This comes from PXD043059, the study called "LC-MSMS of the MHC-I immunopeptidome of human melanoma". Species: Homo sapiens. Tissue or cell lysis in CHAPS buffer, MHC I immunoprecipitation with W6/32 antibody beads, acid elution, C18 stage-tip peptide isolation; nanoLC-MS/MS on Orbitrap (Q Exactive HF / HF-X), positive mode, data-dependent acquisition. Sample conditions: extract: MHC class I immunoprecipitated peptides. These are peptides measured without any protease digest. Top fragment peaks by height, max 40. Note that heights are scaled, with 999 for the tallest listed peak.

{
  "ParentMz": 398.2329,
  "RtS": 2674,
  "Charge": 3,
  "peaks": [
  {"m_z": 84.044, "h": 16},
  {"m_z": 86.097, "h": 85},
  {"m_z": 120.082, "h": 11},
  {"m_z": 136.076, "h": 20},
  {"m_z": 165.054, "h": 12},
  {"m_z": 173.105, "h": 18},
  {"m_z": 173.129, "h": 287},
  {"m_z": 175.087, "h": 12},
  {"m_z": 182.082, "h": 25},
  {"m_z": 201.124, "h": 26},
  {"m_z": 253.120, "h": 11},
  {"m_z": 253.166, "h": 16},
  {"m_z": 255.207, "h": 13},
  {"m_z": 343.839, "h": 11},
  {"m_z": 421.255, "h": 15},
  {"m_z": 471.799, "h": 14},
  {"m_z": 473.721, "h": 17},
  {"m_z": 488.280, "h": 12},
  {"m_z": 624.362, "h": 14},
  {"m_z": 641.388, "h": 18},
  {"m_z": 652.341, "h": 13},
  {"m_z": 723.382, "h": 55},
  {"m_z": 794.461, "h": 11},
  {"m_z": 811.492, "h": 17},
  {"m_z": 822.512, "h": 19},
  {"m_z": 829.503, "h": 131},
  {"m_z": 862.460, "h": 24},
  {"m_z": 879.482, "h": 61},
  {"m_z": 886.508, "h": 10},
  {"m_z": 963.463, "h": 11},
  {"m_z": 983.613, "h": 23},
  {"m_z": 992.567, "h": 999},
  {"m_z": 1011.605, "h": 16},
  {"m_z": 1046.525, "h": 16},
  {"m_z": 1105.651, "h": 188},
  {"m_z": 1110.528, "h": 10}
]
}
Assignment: SLIRAGSRVAY
Probability correct: 0.99
Elemental formula: C52H89N17O15
Theoretical neutral mass: 1191.6724 Da
Precursor error: +3.7 ppm
Share of listed intensity explained: 82%
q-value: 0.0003
Taxon: Homo sapiens
What each peak is: 992.567: y9; 173.129: a2; 1105.651: y10; 86.097: imm L/I; 879.482: y8; 723.382: y7; 201.124: b2; 182.082: y1; 862.460: y8-NH3; 983.613: a10; 136.076: imm Y; 1011.605: b10; 421.255: b8^2; 652.341: y6; 253.120: y2